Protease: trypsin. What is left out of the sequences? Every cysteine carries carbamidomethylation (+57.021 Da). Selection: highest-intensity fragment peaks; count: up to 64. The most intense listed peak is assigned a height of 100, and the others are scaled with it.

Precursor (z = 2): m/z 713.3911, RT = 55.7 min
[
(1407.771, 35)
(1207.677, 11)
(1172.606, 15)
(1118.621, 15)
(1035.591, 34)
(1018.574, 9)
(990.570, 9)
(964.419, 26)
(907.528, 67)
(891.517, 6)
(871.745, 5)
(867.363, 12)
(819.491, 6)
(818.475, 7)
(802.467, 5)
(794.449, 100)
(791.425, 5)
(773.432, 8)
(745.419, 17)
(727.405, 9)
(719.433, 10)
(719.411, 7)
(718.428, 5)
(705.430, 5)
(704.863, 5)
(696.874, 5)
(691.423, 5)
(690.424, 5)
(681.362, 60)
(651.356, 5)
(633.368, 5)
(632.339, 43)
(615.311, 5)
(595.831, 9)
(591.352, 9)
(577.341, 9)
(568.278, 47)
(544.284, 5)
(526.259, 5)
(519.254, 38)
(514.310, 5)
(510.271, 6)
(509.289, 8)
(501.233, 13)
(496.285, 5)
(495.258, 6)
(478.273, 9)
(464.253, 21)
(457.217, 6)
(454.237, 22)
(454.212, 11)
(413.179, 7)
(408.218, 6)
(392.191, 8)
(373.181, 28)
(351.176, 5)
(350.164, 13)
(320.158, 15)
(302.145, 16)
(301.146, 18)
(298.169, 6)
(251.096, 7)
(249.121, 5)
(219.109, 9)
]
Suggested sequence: AFTAQIIINHVQA
Certainty: secure, 99%
Formula: C65H104N18O18
Theoretical neutral mass: 1424.7776 Da
Explained intensity: 63%
Peak identities: 454.237 [y4]; 568.278 [y5]; 681.362 [y6]; 794.449 [y7]; 907.528 [y8]; 1035.591 [y9]; 1207.677 [y11]; 219.109 [b2]; 320.158 [b3]; 519.254 [b5]; 632.339 [b6]; 745.419 [b7]; 1018.574 [y9-NH3]; 302.145 [b3-H2O]; 373.181 [b4-H2O]; 501.233 [b5-H2O]; 615.311 [b6-NH3]; 727.405 [b7-H2O]; 595.831 [b11-H2O^2+]; 249.121 [FT internal]; 301.146 [TAQ internal]; 351.176 [NHV internal]; 478.273 [IINH internal]